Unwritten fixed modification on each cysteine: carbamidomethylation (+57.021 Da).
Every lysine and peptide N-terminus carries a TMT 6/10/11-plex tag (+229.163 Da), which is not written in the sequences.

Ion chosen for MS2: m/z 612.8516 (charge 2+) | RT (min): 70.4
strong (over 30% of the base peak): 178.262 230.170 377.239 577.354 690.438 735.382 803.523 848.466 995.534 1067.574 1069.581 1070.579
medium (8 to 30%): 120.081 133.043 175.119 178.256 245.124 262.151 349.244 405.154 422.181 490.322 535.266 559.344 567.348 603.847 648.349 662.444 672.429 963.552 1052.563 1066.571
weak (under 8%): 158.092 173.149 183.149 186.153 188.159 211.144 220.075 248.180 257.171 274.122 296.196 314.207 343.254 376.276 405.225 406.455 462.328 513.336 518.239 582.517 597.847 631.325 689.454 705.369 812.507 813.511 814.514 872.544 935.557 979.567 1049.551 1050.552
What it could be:
1. FLSILCSR [99%]
Mods: only the fixed ones
Error: -1.0 ppm
Matched intensity: 53%
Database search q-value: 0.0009
Precursor neutral mass: 1223.689 Da
Order not shown by the fragments: none
Ions assigned: whole tag = 230.170, b4 = 690.438, b3 = 577.354, b5 = 803.523, y7 = 848.466, b1 = 377.239, y6 = 735.382, y1 = 175.119, a1 = 349.244, b2 = 490.322, b4-H2O = 672.429, y3-NH3 = 405.154, p-H2O++ = 603.847, a4 = 662.444, y2-NH3 = 245.124, y2 = 262.151, y3 = 422.181, b6 = 963.552, y4 = 535.266, b3-H2O = 559.344, imm F = 120.081, imm C(cam) = 133.043, y5 = 648.349, y4-NH3 = 518.239, y1-NH3 = 158.092, a6 = 935.557, a2 = 462.328, int. LC = 274.122, int. LSI = 314.207, int. LSI-H2O = 296.196, y5-NH3 = 631.325

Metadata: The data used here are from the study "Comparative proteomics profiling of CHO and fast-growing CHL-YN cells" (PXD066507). Sample: Cricetulus griseus. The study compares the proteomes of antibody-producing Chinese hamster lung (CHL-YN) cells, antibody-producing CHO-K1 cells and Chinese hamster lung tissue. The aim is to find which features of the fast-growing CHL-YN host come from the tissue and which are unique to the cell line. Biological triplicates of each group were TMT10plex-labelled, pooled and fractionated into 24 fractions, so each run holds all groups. The sample: tmt channels: CHO-K1-IgG cells, CHL-YN-IgG cells, lung tissue (triplicates); fraction: 23. The enzyme used for digestion was trypsin. Instrument and fragmentation method: Orbitrap Fusion Lumos, HCD.